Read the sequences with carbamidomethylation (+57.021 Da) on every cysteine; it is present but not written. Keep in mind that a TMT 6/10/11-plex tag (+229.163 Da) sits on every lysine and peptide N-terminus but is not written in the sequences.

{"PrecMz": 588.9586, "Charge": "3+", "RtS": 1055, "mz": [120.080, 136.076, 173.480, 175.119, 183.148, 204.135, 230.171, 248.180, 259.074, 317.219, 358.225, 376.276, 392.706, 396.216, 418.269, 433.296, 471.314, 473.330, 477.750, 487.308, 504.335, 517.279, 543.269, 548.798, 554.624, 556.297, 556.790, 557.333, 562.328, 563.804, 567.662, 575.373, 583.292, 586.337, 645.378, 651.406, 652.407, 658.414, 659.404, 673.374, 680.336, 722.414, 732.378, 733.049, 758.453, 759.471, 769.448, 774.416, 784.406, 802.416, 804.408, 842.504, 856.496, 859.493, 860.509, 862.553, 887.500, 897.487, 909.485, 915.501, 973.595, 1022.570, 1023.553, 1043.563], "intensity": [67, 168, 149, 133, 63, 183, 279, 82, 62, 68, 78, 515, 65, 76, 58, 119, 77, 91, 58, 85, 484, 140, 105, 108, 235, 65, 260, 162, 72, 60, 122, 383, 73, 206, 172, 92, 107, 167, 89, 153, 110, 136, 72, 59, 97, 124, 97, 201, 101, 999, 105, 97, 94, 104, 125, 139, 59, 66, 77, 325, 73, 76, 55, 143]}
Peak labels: y1+ = 175.119, y5+ = 517.279, y6+ = 680.336, b4++ = 396.216, b5++ = 477.750, b6++ = 543.269, parent-NH3+++ = 583.292, imm F = 120.080, imm Y = 136.076, tag ion = 230.171
Best match: RFEEYMYGTSPR
Posterior probability: 0.90
Competing matches: -
Calculated mass: 1763.8504 Da | Precursor error: +2.0 ppm | Explained intensity: 13% | Cleavages seen: 5 of 11 | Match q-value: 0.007 | Observed mass: 1763.854 Da

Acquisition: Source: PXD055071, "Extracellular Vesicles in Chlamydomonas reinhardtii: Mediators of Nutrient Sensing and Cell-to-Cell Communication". The sample is from Chlamydomonas reinhardtii. Digestion: trypsin. Spectra from Orbitrap Fusion, fragmentation method HCD.